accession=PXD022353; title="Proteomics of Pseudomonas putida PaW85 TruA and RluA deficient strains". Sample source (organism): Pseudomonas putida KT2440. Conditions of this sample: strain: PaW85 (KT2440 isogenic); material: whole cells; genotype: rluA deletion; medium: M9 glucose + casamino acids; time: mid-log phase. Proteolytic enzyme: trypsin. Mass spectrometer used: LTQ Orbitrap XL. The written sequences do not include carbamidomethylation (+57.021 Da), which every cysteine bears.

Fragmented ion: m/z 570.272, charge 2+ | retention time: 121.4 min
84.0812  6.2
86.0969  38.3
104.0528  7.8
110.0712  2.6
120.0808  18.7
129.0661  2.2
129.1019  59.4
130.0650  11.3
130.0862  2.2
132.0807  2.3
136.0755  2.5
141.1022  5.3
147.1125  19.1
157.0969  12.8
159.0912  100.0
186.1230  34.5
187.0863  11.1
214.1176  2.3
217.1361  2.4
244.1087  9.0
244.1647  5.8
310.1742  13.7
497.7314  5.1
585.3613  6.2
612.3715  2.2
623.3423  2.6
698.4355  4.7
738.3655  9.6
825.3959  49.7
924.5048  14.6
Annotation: [(84.0812, "imm. K-NH3"), (86.0969, "imm. L/I"), (129.0661, "b2"), (129.1019, "y1-H2O"), (130.0862, "y1-NH3"), (136.0755, "imm. Y"), (147.1125, "y1"), (159.0912, "imm. W"), (244.1087, "GW internal"), (310.1742, "y2"), (497.7314, "y8-NH3 2+"), (623.3423, "y5"), (738.3655, "y6"), (825.3959, "y7")]
Candidate: AGWSDAELYK, firm
Molecular formula: C52H74N12O17
Protein: Uncharacterized protein (PP_5451, A0A140FW01)
Species: Pseudomonas putida
Stretches of unproven order: A1-G2, A6-L8